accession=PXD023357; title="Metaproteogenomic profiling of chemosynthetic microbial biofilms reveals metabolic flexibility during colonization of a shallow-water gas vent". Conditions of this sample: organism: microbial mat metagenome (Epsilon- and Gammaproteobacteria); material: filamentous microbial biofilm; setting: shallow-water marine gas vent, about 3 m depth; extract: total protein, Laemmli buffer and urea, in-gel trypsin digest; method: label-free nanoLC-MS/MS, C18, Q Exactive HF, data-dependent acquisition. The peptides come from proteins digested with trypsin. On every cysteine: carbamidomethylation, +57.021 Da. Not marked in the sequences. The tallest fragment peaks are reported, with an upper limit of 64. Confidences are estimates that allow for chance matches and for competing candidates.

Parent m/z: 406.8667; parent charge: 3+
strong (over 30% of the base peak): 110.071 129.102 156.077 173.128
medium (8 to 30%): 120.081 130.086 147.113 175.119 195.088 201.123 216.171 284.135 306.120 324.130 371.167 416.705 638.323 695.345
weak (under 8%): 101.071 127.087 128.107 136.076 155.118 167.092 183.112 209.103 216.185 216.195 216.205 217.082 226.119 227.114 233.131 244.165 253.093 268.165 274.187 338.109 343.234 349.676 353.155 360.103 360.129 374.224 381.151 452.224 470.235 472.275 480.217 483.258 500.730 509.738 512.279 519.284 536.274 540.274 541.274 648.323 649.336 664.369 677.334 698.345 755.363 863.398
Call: TVADHGPAVSGAH (confidence 99%)
Elemental formula: C51H79N17O18 | Mass error: -0.5 ppm | Intensity explained: 65% | Bonds covered: 10 of 12 | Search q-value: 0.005 | Order taken from the database: T1-V2, A3-D4
Peaks accounted for: y1 +H at 156.077; y2 +A at 227.114; y3 +G at 284.135; y4 +S at 371.167; y5 +V at 470.235; y6 +A at 541.274; y7 +P at 638.323; y8 +G at 695.345; y9++ +H at 416.705; y11++ +AD at 509.738; b2 +TV at 201.123; y2-H2O at 209.103; y4-H2O at 353.155; y5-H2O at 452.224; y8-H2O at 677.334; y11-H2O++ at 500.730; b2-H2O at 183.112; a2 at 173.128; a3 at 244.165; int HG-CO at 167.092; int HG at 195.088; int GPA at 226.119; int DH at 253.093; int PAV at 268.165; int ADH at 324.130; int ADHG at 381.151; int PAVSGA at 483.258; H immonium at 110.071